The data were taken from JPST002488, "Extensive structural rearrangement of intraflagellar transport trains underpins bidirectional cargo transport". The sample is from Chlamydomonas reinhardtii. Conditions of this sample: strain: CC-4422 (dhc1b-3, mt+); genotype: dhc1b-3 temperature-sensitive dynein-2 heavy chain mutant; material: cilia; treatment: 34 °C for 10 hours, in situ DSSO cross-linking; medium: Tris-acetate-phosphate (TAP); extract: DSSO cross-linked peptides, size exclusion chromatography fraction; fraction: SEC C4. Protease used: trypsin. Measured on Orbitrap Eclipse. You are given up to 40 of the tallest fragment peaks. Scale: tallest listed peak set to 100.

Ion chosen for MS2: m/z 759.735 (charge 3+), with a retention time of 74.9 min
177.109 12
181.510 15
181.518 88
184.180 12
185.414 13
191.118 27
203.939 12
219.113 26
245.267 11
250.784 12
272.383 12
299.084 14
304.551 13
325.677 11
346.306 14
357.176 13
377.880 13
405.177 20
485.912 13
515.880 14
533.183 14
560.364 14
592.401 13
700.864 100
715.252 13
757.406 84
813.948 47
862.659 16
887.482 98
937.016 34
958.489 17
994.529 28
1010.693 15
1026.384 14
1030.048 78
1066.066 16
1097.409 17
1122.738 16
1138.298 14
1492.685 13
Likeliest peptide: FAADVFLLGASARPGC[+57.0215]AVLWR 0.90
Elemental formula: C105H161N29O26S | Theoretical neutral mass: 2276.1888 Da | Matched intensity: 56% | Backbone bonds with an ion: 8 of 20 | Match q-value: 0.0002
Assigned peaks: 700.864: y13 2+; 887.482: y16 2+; 757.406: y14 2+; 1030.048: y19 2+; 813.948: y15 2+; 937.016: y17 2+; 994.529: y18 2+; 191.118: a2; 219.113: b2; 405.177: b4; 958.489: y8; 357.176: int AADV